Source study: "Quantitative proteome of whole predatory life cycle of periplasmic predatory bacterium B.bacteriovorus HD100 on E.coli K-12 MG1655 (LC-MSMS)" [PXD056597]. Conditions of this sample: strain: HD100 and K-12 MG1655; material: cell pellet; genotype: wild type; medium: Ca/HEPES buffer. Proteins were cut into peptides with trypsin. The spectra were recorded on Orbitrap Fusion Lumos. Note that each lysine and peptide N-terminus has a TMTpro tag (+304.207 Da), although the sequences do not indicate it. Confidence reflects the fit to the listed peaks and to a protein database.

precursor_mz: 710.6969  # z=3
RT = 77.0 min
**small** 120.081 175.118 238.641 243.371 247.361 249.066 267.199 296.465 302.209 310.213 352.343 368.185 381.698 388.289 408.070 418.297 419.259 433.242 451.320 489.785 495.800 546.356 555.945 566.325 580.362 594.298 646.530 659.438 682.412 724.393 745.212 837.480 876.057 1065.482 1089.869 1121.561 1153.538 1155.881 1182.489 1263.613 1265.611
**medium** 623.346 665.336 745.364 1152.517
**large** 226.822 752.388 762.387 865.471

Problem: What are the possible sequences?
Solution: NFGEIISSTDPAGSFQR, probability 99%

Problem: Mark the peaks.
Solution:
imm. F: 120.081
y1: 175.118
y7^2: 381.698
b1: 419.259
b2: 566.325
y5: 594.298
b3: 623.346
y6: 665.336
a4: 724.393
y7-17: 745.364
b4: 752.388
y7: 762.387
a5: 837.480
b5: 865.471
y11: 1152.517
y12: 1265.611

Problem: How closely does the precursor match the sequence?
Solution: Referenced to the computed m/z of 710.6977, the error is -1.2 ppm.

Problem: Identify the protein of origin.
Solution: Flagellar basal-body rod protein FlgC (flgC, Q6MHX8), residues 58 to 74.

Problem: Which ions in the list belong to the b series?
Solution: b1, b2, b3, b4 and b5.

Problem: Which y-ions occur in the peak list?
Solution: y1, y5, y6, y7, y11 and y12.